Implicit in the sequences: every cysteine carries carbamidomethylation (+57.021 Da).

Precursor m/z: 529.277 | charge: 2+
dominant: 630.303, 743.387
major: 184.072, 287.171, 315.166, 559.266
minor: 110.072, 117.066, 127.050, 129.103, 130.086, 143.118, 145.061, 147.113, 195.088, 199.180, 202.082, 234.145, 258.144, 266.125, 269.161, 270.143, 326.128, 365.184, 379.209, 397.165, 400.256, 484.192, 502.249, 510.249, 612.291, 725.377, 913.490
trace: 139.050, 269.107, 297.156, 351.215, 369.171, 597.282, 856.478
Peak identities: 147.113: y(1) +K; 234.145: y(2) +S; 365.184: y(3) +M; 502.249: y(4) +H; 559.266: y(5) +G; 630.303: y(6) +A; 743.387: y(7) +I; 856.478: y(8) +L; 913.490: y(9) +G; 145.061: b(2) +GS; 202.082: b(3) +G; 315.166: b(4) +L; 129.103: y(1)-H2O; 130.086: y(1)-NH3; 612.291: y(6)-H2O; 725.377: y(7)-H2O; 127.050: b(2)-H2O; 184.072: b(3)-H2O; 297.156: b(4)-H2O; 117.066: a(2); 287.171: a(4); 195.088: internal GH; 258.144: internal SGL; 266.125: internal AGH; 269.107: internal HM; 326.128: internal GHM; 379.209: internal IAGH; 397.165: internal AGHM; 110.072: Imm-H
Sequence: GSGLIAGHMSK (confidence 0.99)
Mods: none
Elemental formula: C44H76N14O14S
Theoretical neutral mass: 1056.5386 Da
Backbone bonds with an ion: 9 of 10
Organism: Trypanosoma brucei
Measured neutral mass: 1056.539 Da
Order not shown by the fragments: G1-S2

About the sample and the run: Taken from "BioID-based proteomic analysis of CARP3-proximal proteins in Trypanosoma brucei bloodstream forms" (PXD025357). The sample material stems from Trypanosoma brucei. Sample conditions: material: cells; time: bloodstream form. Peptides were produced with trypsin as the protease. Mass spectrometer used: Q Exactive. Note that fragments of known charge are reported as if singly charged.